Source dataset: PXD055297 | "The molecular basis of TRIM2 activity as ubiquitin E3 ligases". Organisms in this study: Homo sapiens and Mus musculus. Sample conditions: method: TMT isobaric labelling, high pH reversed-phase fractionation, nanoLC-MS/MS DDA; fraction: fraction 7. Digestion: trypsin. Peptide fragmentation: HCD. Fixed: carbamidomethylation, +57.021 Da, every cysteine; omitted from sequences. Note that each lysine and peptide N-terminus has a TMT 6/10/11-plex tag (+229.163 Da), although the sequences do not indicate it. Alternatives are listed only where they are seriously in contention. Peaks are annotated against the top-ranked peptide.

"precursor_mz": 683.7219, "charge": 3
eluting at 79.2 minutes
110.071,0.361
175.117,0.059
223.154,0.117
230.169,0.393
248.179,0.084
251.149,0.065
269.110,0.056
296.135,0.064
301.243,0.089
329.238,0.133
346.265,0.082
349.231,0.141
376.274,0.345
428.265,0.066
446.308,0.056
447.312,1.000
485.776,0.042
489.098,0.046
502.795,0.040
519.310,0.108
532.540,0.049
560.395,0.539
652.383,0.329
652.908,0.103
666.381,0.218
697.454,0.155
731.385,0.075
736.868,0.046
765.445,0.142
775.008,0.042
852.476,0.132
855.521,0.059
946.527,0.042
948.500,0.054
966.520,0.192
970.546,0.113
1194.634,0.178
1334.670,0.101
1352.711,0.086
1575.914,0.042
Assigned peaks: y1 (376.274); y2 (447.312); y3 (560.395); y4 (697.454); y4(2+) (349.231); y6 (855.521); y6(2+) (428.265); y7 (970.546); y7(2+) (485.776); b1 (329.238); b2 (519.310); b3 (666.381); b4 (765.445); b5 (852.476); b6 (966.520); b8 (1194.634); b10 (1352.711); b6-H2O (948.500); b11-NH3(2+) (736.868); a1 (301.243); int(HI-CO) (223.154); int(HI) (251.149); int(GTH) (296.135); imm H (110.071); intact tag (230.169)
Rank 1: VW(kyn)FVSNIDGTHIAK
ID confidence: 0.90
Mods: oxidation to kynurenine on W2
Elemental formula: C89[13C]8H151N21[15N]2O25
Monoisotopic mass: 2048.1461 Da
Mass error: -1.1 ppm
Intensity explained: 80%
Bonds covered: 12 of 13
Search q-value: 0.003
Precursor neutral mass: 2048.144 Da
Order not fixed by the main ion series: G9-T10